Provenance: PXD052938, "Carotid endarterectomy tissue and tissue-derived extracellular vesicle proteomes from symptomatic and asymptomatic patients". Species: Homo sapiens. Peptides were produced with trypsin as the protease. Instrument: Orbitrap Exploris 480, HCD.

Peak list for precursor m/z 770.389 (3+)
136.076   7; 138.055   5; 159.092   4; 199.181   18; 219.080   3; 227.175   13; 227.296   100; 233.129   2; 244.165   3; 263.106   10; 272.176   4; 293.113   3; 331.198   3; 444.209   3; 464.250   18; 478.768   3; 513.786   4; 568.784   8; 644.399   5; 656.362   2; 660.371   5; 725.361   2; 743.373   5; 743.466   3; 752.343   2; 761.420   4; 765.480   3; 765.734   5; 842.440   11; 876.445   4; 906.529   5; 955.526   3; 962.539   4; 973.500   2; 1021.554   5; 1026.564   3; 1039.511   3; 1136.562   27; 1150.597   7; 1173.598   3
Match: WLDTQVVLAM[Oxidation]PYDTPVPGYK
Probability: 99%
Theoretical neutral mass: 2308.1450 Da
Matched intensity: 35%
Bond coverage: 10 of 19
From protein: Glycogen phosphorylase, brain form (PYGB, P11216)
Species: Homo sapiens
Ions assigned: 464.250 = y4+; 660.371 = y6+; 761.420 = y7+; 876.445 = y8+; 1039.511 = y9+; 1136.562 = y10+; 568.784 = y10++; 743.373 = b6+; 842.440 = b7+; 955.526 = b8+; 1026.564 = b9+; 1173.598 = b10+; 725.361 = b6-H2O+; 272.176 = a2+; 444.209 = internal-DTQV; 136.076 = Imm-Y; 159.092 = Imm-W